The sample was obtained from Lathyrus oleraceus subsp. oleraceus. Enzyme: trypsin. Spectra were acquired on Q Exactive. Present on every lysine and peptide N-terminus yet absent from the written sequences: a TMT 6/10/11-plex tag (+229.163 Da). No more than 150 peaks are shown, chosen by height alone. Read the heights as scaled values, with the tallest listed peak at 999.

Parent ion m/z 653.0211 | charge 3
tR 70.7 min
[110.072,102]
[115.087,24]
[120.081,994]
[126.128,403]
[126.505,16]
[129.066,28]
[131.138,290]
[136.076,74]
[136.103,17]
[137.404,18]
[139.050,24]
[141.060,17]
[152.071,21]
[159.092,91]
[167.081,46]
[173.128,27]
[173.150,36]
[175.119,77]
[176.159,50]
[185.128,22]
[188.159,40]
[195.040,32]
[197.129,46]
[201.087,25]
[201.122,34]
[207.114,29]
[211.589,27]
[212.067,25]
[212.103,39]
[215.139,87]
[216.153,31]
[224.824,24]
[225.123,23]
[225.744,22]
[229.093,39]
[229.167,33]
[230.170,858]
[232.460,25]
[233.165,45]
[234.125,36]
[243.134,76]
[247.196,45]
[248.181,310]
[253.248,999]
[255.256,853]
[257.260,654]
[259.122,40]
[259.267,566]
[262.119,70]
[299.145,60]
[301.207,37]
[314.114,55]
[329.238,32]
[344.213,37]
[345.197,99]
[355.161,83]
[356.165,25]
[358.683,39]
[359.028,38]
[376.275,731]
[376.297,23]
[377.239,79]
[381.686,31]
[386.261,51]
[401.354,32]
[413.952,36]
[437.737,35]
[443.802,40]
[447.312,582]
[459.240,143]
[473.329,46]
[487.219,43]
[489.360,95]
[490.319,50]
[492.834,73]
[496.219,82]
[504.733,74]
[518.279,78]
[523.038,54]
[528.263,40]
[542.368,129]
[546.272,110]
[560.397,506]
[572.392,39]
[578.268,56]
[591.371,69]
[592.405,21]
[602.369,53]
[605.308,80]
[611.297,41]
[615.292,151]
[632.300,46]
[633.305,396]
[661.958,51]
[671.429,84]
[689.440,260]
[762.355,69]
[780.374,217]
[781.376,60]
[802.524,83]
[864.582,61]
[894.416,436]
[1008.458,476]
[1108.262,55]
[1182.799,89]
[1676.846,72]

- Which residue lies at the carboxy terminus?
  K = lysine.

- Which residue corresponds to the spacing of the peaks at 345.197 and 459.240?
  The gap is 114.043, which matches asparagine (N), residue mass 114.043.

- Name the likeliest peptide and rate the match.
  DNSSFNNFLEIAK [0.99]

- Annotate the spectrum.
  m/z 120.081: immonium F
m/z 126.128: tag reporter
m/z 131.138: tag reporter
m/z 185.128: int. IA
m/z 215.139: int. LE-CO
m/z 225.123: int. LE-H2O
m/z 229.093: int. NN
m/z 230.170: tag ion
m/z 234.125: int. FN-CO
m/z 243.134: int. LE
m/z 262.119: int. FN
m/z 345.197: b1
m/z 376.275: y1
m/z 447.312: y2
m/z 459.240: b2
m/z 518.279: a3
m/z 528.263: b3-H2O
m/z 546.272: b3
m/z 560.397: y3
m/z 605.308: a4
m/z 615.292: b4-H2O
m/z 633.305: b4
m/z 671.429: y4-H2O
m/z 689.440: y4
m/z 762.355: b5-H2O
m/z 780.374: b5
m/z 781.376: b5 13C
m/z 802.524: y5
m/z 894.416: b6
m/z 1008.458: b7

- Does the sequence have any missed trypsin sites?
  Zero missed sites.